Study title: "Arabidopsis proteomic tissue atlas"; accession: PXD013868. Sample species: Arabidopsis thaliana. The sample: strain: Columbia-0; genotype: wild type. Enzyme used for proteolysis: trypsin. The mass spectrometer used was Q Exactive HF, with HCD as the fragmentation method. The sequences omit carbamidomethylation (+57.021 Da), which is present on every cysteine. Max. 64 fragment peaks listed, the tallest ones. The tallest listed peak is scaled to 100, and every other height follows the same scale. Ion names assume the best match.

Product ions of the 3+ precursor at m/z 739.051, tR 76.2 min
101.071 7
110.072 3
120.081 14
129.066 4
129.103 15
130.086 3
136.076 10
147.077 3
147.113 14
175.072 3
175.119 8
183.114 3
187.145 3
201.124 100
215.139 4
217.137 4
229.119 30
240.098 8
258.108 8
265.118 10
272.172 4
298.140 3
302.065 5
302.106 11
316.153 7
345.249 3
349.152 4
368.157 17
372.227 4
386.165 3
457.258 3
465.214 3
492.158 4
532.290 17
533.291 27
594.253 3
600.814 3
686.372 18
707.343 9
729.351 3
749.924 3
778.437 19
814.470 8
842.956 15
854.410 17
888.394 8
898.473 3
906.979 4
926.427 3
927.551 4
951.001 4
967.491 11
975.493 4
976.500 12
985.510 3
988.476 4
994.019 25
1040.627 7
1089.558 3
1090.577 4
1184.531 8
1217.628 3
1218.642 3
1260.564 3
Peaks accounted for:
mz,ion
147.113,y1
345.249,y3
686.372,y6
814.470,y7
927.551,y8
1040.627,y9
749.924,y13(2+)
778.437,y14(2+)
842.956,y15(2+)
906.979,y16(2+)
994.019,y18(2+)
229.119,b2
316.153,b3
129.103,y1-18
130.086,y1-17
898.473,y16-17(2+)
985.510,y18-17(2+)
298.140,b3-18
201.124,a2
147.077,int. SS-28
175.072,int. SS
240.098,int. QE-18
258.108,int. QE
101.071,immonium Q
Peptide matches:
1) DISSQEGTEEVILKPEDVVK (confidence 0.99)
Chemical formula: C95H159N23O37
Monoisotopic mass: 2214.1267 Da
Bonds covered: 12 of 19
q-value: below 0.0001
Protein match: RNI-like superfamily protein (MFC19.17, Q9FHI6)
Residues whose order the peaks leave open: D1-I2, T8-V11, P15-D17